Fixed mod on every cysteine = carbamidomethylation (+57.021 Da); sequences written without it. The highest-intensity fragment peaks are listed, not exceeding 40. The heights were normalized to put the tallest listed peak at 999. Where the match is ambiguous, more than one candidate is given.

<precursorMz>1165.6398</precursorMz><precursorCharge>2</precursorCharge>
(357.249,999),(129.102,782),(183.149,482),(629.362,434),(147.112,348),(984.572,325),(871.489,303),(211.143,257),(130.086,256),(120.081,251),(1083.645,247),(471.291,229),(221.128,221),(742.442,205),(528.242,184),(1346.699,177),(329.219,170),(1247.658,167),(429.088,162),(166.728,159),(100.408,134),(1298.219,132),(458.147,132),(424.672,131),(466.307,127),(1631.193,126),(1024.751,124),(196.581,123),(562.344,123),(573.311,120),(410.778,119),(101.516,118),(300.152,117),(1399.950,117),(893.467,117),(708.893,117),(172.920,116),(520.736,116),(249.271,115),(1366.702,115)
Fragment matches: y3 = 357.249 | y1-H2O = 129.102 | y6 = 629.362 | y1 = 147.112 | y9 = 984.572 | y8 = 871.489 | b2-NH3 = 211.143 | y1-NH3 = 130.086 | imm F = 120.081 | y10 = 1083.645 | y4 = 471.291 | y7 = 742.442 | b12 = 1346.699 | b3 = 329.219 | b11 = 1247.658 | b5-H2O = 573.311
Ranked matches:
  KVTFN(+0.98)GLNQMIVIELGTNPLK - 65%
  KVTFNGLN(+0.98)QMIVIELGTNPLK - 15%
  KVTFNGLNQ(+0.98)MIVIELGTNPLK - 10%
The site of the modification is ambiguous.
Species: Homo sapiens
Observed mass: 2329.265 Da

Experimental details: Sample source (organism): Homo sapiens. The sample: clinical group: histologically normal; time: adult; material: esophagus; extract: SDS-PAGE gel protein fractionation; method: gel fractionation, LTQ Orbitrap Velos; fraction: 19. For digestion, trypsin was used. Fragmentation technique: HCD.